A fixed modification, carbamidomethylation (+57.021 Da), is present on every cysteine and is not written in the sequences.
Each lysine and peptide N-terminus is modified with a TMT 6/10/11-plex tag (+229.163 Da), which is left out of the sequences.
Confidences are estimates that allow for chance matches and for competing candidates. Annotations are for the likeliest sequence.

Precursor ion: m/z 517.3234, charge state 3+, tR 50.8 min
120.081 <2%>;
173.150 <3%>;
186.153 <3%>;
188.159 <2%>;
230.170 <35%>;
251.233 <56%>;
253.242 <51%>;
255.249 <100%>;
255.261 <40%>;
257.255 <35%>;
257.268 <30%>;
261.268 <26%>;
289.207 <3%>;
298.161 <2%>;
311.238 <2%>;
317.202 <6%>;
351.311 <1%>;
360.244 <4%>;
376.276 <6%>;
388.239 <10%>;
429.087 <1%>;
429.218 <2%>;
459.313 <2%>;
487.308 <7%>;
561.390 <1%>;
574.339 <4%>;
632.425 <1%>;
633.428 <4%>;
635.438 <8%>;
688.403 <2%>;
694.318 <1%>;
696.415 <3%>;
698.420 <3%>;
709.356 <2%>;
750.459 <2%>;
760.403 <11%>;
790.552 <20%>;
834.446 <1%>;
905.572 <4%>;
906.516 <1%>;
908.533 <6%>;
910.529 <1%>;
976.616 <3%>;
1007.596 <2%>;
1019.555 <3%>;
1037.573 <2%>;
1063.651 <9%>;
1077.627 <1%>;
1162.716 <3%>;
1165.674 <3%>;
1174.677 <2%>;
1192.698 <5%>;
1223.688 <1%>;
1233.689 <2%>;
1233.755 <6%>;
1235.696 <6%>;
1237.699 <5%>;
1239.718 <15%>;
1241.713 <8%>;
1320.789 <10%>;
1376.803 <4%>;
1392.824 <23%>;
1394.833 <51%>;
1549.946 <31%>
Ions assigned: 230.170 -> tag ion, 1549.946 -> precursor, 790.552 -> y3, 760.403 -> b6, 388.239 -> b2, 1063.651 -> y6, 487.308 -> b3, 376.276 -> y1, 1233.755 -> y8, 317.202 -> b1, 574.339 -> b4, 360.244 -> a2, 1162.716 -> y7, 976.616 -> y5, 289.207 -> a1, 459.313 -> a3, 1174.677 -> b8
Candidates, best first:
#1 SAVSADGKK [very likely, 90%]
Mods: only the fixed ones | Chemical formula: C59[13C]12H123N14[15N]3O20 | Cleavages seen: 6 of 8

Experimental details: The sample analysed here came from Cyprinodon variegatus. Sample details: run type: fraction series; material: liver; sex: male; TMT mix: 5 ethinyl estradiol 100 ng/L pools and 5 solvent control (DMSO) pools; time: 7 days exposure. The peptides result from digestion with trypsin. Spectrometer: LTQ Orbitrap Elite.